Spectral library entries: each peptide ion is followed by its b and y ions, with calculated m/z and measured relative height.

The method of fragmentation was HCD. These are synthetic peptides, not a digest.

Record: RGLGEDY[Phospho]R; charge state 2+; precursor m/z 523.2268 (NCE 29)
BEGIN PEAKS
889.345   370 (y7+)
871.335   220 (b7+)
832.324   220 (y6+)
719.240   100 (y5+)
628.305   970 (b6+)
513.278   260 (b5+)
418.149   1000 (y2+)
327.214   70 (b3+)
214.130   90 (b2+)
175.119   390 (y1+)
END PEAKS

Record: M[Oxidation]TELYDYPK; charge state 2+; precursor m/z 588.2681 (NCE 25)
BEGIN PEAKS
1028.494   310 (y8+)
932.371   50 (b7+)
927.446   1000 (y7+)
798.403   960 (y6+)
769.307   100 (b6+)
685.319   960 (y5+)
654.280   50 (b5+)
522.256   340 (y4+)
491.217   170 (b4+)
407.229   430 (y3+)
399.705   40 (y6++)
378.133   290 (b3+)
343.163   10 (y5++)
249.090   780 (b2+)
244.166   640 (y2+)
147.113   80 (y1+)
END PEAKS

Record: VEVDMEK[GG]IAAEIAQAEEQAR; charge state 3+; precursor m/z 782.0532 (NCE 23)
BEGIN PEAKS
1513.757   80 (b13+)
1442.720   110 (b12+)
1329.635   400 (b11+)
1215.596   110 (y11+)
1200.593   110 (b10+)
1144.559   130 (y10+)
1129.556   200 (b9+)
1085.520   120 (b19++)
1058.519   930 (b8+)
1050.002   150 (b18++)
1015.517   260 (y9+)
951.473   100 (y16++)
945.435   270 (b7+)
921.451   80 (b16++)
902.433   1000 (y8+)
885.953   170 (y15++)
856.930   320 (b15++)
831.396   960 (y7+)
821.431   390 (y14++)
757.382   520 (b13++)
721.863   480 (b12++)
703.337   930 (y6+)
665.321   840 (b11++)
632.300   620 (y5+)
608.302   120 (y11++)
600.800   70 (b10++)
574.254   70 (b5+)
572.783   70 (y10++)
508.262   110 (y9++)
503.257   280 (y4+)
451.720   200 (y8++)
443.214   110 (b4+)
416.201   160 (y7++)
374.215   120 (y3+)
328.187   220 (b3+)
246.156   130 (y2+)
229.118   510 (b2+)
175.119   150 (y1+)
END PEAKS